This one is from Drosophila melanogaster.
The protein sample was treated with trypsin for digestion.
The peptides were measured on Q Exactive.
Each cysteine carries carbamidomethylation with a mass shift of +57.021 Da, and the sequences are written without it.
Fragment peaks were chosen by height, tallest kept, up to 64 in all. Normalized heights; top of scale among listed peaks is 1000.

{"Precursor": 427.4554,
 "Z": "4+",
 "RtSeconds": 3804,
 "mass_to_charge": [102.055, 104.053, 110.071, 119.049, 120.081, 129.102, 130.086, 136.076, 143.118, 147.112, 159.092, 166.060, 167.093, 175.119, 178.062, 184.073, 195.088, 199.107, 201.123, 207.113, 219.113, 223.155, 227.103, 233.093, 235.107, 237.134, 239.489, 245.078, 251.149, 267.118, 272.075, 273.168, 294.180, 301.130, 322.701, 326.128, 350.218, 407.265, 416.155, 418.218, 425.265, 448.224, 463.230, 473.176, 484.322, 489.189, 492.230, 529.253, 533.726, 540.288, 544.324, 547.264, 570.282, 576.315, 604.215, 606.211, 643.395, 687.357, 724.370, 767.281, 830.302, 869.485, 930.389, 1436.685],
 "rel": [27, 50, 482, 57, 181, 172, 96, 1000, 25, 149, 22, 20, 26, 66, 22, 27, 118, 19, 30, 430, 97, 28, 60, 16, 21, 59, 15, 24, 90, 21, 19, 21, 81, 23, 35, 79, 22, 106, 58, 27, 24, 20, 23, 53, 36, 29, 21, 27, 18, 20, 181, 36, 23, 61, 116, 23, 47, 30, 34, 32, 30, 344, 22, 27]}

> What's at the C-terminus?
The residue is lysine (K).

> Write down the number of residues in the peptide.
14 residues.

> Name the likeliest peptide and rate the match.
* AYMGHYDPEVHIFK, probability 0.99

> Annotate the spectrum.
102.055: imm. E | 104.053: imm. M | 110.071: imm. H | 120.081: imm. F | 129.102: y1-H2O+ | 130.086: y1-NH3+ | 136.076: imm. Y | 147.112: y1+ | 167.093: internal GH-CO | 195.088: internal GH | 199.107: internal PE-CO | 207.113: a2+ | 223.155: internal HI-CO | 227.103: internal PE | 235.107: b2+ | 237.134: internal VH | 251.149: internal HI | 294.180: y2+ | 301.130: internal HY | 326.128: internal MGH | 350.218: internal VHI | 407.265: y3+ | 416.155: internal HYD | 463.230: internal PEVH | 473.176: internal GHYD | 489.189: internal YMGH | 544.324: y4+ | 576.315: internal PEVHI | 643.395: y5+ | 869.485: y7+

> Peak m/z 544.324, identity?
The annotation at m/z 544.324 is y4+, which stands for the last 4 residues (HIFK), charge 1+.

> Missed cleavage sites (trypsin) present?
No missed sites.